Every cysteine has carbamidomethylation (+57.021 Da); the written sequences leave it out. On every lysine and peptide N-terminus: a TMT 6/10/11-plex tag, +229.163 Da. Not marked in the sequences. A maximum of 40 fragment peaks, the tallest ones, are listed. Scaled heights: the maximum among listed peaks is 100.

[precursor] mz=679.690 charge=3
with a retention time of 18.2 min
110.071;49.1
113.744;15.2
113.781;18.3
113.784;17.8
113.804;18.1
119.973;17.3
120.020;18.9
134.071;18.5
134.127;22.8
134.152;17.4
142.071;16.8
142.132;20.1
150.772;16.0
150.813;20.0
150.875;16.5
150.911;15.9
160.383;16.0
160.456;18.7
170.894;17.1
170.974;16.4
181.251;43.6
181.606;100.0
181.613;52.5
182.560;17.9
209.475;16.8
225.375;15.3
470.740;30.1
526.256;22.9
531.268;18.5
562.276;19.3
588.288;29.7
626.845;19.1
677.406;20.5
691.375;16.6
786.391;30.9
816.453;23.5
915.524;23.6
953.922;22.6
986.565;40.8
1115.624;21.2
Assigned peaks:
816.453  y7
915.524  y8
986.565  y9
531.268  b3
588.288  b4
786.391  b6
526.256  b8 2+
110.071  imm(H)
Shortlist:
1) GEDGPTHQAVEQLASLR: moderate
Precursor neutral mass: 2036.048 Da

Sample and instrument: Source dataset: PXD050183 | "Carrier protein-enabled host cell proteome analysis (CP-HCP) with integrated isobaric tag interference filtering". Taxonomy: Escherichia coli. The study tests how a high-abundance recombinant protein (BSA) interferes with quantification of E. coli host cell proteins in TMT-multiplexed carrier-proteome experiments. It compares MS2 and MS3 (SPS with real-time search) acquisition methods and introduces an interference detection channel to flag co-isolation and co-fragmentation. Sample conditions: strain: DH5-alpha; material: cell lysate digest; medium: LB broth. Protease: trypsin. Acquisition: HCD on Orbitrap Fusion.